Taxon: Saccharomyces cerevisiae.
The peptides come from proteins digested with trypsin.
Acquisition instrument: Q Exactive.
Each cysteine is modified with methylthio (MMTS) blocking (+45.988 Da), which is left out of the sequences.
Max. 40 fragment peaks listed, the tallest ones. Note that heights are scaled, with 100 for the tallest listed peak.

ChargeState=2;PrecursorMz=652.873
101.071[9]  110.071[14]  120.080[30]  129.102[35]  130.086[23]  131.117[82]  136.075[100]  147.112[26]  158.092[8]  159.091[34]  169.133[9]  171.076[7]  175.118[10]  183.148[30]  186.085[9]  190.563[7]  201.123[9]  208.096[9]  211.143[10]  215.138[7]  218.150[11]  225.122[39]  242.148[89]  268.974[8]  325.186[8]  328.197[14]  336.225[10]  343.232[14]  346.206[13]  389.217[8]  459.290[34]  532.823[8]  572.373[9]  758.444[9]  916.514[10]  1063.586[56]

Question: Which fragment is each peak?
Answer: 147.112 y1 | 218.150 y2 | 346.206 y3 | 459.290 y4 | 572.373 y5 | 758.444 y6 | 916.514 y8 | 1063.586 y9 | 242.148 b2 | 389.217 b3 | 129.102 y1-18 | 130.086 y1-17 | 201.123 y2-17 | 328.197 y3-18 | 225.122 b2-17 | 101.071 imm(Q) | 120.080 imm(F) | 159.091 imm(W)

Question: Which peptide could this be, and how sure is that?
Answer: LQFGTWIIQAK
Estimated confidence: 99%

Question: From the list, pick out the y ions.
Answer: y1, y2, y3, y4, y5, y6, y8 and y9.